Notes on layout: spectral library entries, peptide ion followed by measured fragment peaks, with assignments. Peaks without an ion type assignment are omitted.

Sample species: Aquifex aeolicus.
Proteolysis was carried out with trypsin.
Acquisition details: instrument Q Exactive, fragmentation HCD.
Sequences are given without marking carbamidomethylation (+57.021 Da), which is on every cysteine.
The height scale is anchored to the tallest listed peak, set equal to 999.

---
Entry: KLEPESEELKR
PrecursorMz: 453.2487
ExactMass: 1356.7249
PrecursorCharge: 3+
ms2:
  494.260: 999  # y8 2+
  549.775: 560  # y9-H2O 2+
  761.419: 553  # y6
  175.119: 479  # y1
  545.341: 467  # y4
  447.575: 369  # p-NH3 3+
  987.516: 362  # y8
  416.297: 270  # y3
  227.103: 249  # EP internal
  215.139: 236  # LE-CO internal
  674.384: 215  # y5
  264.169: 187  # y4-H2O 2+
  371.229: 184  # b3
  890.458: 174  # y7
  597.326: 168  # b5
  199.107: 165  # EP-CO internal
  381.211: 160  # y6 2+
  485.253: 155  # y8-H2O 2+
  303.214: 148  # y2
  243.135: 115  # LE internal
  813.400: 110  # b7
  208.652: 81  # y3 2+
Estimated probability: 99%